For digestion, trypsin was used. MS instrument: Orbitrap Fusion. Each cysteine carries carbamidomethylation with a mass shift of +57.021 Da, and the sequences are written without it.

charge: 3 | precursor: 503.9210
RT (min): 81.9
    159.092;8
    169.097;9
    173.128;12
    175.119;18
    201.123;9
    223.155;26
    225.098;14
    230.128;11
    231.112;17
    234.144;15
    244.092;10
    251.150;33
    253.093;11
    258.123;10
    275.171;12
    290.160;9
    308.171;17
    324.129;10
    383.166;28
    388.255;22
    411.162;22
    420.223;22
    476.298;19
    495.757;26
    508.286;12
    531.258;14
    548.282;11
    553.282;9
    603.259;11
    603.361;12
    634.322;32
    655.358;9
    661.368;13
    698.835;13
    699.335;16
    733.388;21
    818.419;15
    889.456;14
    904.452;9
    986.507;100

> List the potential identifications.
ISADHPAYFYGLR
Reliability: firm, 99%
Other contenders: none

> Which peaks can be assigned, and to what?
ion	m/z
a2	173.128
y1	175.119
b2	201.123
internal ADH	324.129
internal SADH	411.162
y4	508.286
y5	655.358
y12 2+	698.835
y12 2+ iso1	699.335
y6	818.419
y7	889.456
y8	986.507
Likely co-fragmented peptide: HIGPVVNELQWSK [z=3] - y2 234.144, b2 251.150, b3 308.171, y3 420.223, y4 548.282, b6 603.361, y5 661.368, y7 904.452